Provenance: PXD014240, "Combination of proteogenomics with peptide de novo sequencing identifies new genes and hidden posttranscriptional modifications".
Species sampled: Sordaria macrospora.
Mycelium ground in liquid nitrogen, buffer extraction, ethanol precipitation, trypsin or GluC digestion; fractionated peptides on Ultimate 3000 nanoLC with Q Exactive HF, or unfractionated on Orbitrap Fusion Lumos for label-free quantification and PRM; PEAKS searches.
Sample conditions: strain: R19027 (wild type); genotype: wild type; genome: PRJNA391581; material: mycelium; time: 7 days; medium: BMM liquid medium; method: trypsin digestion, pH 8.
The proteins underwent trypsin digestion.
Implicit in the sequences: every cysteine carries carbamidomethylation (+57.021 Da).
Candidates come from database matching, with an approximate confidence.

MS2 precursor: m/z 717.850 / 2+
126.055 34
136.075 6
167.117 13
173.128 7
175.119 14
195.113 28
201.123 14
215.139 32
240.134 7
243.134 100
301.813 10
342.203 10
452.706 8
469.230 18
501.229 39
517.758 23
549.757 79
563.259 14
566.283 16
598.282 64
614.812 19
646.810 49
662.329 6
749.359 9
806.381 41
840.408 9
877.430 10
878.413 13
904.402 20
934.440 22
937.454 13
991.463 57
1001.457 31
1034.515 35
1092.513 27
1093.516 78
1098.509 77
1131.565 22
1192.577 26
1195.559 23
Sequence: AAPPPPPMQEM(ox)PR
Estimated confidence: 50%
Competing matches: AAPPPPPM(ox)QEMPR (prob. 45%)
From protein: SH3 domain-containing protein (SMACR_07376, A0A8S8ZRZ9) | Taxon: Sordaria macrospora
Annotation (top candidate): {"175.12": "y1", "240.13": "b3", "452.71": "y7²⁺", "469.23": "y8-CH4SO²⁺", "501.23": "y8²⁺", "517.76": "y9-CH4SO²⁺", "549.76": "y9²⁺", "566.28": "y10-CH4SO²⁺", "598.28": "y10²⁺", "614.81": "y11-CH4SO²⁺", "646.81": "y11²⁺", "840.41": "y7-CH4SO", "904.40": "y7", "937.45": "y8-CH4SO", "1001.46": "y8", "1034.52": "y9-CH4SO", "1098.51": "y9", "1131.57": "y10-CH4SO", "1195.56": "y10"}
Probable second peptide in the scan: LEVTGGAGSVCVER, 2+, precursor 717.36. Ions: b2 243.13, b3 342.20, y4 563.26, y5 662.33, y6 749.36, y7 806.38, y9 934.44, y10 991.46, y11 1092.51